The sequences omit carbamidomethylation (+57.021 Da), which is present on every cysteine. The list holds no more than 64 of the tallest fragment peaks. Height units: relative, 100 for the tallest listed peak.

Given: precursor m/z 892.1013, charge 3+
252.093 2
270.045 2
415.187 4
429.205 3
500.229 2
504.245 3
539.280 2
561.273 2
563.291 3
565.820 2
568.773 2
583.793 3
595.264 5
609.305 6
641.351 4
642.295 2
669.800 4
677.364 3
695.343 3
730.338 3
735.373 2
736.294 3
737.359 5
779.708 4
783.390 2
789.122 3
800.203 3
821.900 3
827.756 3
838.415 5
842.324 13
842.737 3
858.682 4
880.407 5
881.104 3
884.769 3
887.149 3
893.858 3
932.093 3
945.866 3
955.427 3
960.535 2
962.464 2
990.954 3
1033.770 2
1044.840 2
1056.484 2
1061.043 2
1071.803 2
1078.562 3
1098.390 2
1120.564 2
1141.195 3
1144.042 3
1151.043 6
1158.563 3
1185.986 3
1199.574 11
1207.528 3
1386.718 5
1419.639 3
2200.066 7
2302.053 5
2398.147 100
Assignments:
y4: 595.26
y6: 842.32
y7: 955.43
y18: 2200.07
y19^2: 1151.04
y20: 2398.15
y20^2: 1199.57
PTDTLL internal: 641.35
Sequence: YLPTDTLLNHMLIHGLSCPYCR [high]
Error: -1.7 ppm; Protein match: Activity-dependent neuroprotector homeobox protein (Adnp, Q9Z103); Taxon: Mus musculus; Neutral mass: 2673.282 Da

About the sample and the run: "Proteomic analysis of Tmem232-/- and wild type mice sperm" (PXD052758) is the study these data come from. Source organism: Mus musculus. Sample conditions: material: sperm from caudal epididymis; time: 8 weeks old; multiplexed genotypes: Tmem232 knockout and wild type. Proteins were cut into peptides with trypsin. Acquisition instrument: timsTOF Pro. Fragment peaks have been charge-reduced to 1+ wherever their charge could be determined.